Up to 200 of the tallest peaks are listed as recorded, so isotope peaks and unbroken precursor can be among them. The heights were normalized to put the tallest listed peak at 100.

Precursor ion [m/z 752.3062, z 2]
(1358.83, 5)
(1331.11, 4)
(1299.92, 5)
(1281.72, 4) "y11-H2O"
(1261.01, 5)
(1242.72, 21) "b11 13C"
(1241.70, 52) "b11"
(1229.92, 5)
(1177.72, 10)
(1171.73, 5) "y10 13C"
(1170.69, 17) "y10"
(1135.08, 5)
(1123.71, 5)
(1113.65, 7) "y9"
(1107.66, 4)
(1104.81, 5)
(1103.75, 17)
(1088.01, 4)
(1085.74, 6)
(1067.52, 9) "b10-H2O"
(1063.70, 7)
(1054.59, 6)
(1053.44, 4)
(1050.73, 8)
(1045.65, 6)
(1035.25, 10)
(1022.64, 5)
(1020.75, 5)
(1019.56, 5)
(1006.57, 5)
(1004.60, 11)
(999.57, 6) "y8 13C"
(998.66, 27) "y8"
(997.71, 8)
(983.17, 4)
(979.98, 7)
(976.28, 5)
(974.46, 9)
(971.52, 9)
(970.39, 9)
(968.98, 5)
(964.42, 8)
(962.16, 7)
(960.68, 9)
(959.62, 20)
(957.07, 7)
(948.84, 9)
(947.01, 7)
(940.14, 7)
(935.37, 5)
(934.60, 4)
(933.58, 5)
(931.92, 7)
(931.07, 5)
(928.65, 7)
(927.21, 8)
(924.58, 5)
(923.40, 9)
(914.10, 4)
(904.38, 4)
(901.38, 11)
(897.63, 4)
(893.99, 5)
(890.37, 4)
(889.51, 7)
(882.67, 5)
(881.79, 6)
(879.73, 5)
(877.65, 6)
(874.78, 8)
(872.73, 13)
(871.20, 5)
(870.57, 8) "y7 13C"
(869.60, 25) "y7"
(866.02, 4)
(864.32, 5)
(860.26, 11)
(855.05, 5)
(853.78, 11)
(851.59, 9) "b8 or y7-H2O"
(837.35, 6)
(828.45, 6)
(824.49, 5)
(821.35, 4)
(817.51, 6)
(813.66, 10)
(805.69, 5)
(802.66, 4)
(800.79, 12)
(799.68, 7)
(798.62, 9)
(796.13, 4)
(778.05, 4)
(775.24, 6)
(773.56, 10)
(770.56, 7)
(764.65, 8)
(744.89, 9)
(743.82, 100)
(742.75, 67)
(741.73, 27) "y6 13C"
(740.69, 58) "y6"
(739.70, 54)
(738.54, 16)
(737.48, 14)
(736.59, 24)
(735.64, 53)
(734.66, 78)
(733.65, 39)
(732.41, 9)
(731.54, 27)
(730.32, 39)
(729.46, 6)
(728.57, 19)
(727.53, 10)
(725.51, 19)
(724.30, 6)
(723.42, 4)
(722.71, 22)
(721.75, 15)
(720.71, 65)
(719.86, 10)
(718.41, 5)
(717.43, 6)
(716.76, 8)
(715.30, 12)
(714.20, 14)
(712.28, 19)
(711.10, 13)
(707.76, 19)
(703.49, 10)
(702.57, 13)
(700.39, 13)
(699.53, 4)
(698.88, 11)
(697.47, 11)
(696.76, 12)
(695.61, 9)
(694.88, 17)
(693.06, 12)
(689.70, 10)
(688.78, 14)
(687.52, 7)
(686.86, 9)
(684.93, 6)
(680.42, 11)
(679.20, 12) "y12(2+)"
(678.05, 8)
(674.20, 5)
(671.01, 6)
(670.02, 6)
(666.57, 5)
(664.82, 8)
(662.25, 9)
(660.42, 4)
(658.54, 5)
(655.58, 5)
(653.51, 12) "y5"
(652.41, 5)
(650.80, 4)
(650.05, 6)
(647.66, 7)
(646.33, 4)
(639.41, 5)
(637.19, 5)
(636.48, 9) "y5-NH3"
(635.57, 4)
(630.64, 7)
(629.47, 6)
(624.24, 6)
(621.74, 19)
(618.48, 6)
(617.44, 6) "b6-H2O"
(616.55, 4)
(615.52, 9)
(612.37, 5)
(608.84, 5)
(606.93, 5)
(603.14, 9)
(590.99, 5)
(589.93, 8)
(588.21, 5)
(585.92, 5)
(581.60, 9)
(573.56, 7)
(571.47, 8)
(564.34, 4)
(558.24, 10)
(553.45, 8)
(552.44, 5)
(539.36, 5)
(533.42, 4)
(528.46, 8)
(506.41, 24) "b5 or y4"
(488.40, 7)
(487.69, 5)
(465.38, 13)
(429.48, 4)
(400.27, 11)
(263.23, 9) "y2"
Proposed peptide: FGEGDEESM[Oxidation]SRPF
Estimated confidence: 98%
Elemental formula: C63H90N16O25S | Calculated monoisotopic mass: 1502.5984 Da | Error: -0.4 ppm | Bond coverage: 8 of 12 | Neutral mass: 1502.598 Da | Specificity: one end was not made by the enzyme | Residues whose order the peaks leave open: G2-E3, M9-R11, P12-F13

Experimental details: The sample was taken from Selaginella moellendorffii. Conditions of this sample: run type: fraction series; material: green tissue; extract: native protein extract, size exclusion chromatography; fraction: SEC fraction 12. Protein cleavage by trypsin. Note that the instrument was Orbitrap Fusion Lumos. Fragment m/z values are accurate only to about 0.5.